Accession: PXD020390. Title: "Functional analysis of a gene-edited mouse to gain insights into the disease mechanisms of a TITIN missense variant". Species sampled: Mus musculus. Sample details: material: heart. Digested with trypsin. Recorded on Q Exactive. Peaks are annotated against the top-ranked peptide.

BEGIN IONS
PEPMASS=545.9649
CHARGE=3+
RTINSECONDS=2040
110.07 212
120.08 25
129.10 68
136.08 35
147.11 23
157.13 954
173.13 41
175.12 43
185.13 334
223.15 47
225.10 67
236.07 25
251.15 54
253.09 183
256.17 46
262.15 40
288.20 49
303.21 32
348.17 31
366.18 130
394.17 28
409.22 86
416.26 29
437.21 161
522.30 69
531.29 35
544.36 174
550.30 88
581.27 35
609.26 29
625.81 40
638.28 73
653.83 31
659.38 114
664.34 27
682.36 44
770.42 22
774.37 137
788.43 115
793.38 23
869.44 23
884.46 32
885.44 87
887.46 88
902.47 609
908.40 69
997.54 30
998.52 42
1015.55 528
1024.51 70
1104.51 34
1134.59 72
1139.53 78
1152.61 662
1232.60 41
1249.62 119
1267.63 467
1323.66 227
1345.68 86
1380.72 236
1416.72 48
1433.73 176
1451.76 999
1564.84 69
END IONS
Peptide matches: unassigned
Observed mass: 1634.873 Da